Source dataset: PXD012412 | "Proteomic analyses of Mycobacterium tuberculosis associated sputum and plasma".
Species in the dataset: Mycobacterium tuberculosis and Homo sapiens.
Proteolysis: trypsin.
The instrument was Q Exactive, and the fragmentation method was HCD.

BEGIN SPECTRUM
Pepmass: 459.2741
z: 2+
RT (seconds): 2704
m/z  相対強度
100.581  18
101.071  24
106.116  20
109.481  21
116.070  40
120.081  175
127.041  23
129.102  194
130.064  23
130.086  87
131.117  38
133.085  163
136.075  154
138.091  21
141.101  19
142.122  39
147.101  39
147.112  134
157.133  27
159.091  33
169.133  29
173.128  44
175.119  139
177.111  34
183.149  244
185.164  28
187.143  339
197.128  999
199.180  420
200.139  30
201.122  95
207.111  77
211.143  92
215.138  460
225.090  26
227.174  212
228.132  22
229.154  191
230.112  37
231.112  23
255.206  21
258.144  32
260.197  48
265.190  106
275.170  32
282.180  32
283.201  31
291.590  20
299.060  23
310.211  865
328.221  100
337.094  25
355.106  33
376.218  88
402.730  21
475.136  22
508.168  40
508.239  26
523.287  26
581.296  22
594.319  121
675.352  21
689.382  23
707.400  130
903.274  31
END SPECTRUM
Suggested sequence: LPLAFTQK (confidence 98%)
Chemical formula: C44H72N10O11
Backbone bonds with an ion: 7 of 7
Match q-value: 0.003
Precursor neutral mass: 916.534 Da
Specificity: one end was not made by the enzyme
Interpreted peaks:
ion	m/z
imm. Q	101.07
imm. F	120.08
y1-H2O	129.10
y1-NH3	130.09
y1	147.11
a2	183.15
b2	211.14
y2-NH3	258.14
y2	275.17
y3	376.22
y7 2+	402.73
y4	523.29
y5	594.32
y6-H2O	689.38
y6	707.40